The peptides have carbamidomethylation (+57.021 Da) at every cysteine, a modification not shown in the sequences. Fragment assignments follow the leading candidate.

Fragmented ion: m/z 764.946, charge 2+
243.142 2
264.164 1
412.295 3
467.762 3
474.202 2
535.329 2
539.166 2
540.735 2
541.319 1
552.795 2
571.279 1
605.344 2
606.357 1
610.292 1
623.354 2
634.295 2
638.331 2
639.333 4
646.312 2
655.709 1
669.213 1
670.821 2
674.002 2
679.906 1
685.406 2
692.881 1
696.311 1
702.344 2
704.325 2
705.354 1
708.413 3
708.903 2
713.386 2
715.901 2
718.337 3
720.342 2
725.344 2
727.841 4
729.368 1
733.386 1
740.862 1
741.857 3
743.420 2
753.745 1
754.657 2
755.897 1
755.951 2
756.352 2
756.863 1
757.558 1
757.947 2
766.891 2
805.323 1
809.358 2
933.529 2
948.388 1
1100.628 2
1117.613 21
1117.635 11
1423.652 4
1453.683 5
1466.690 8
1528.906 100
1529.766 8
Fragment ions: y6+ (638.331) | y9+ +PVV (933.529) | y11+ +PS (1117.613) | y12++ +K (623.354) | y13++ +I (679.906) | y14++ +G (708.413) | b4+ (412.295) | parent-H2O++ (755.951) | parent+ (1528.906)
Leading candidate: IGIKPSPVVAAFSSR (90%)
Modifications: none; Chemical formula: C70H117N19O19; Calculated mass: 1527.8773 Da; Cleavages seen: 6 of 14; Neutral mass: 1527.877 Da; Order taken from the database: P5-S6, P7-V9, A10-R15

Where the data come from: The sample analysed here came from Arabidopsis thaliana. Sample conditions: material: seedlings; time: 10 days; extract: anti-GFP immunoprecipitation. Digested with trypsin. Fragmentation by CID; spectra measured on timsTOF Pro.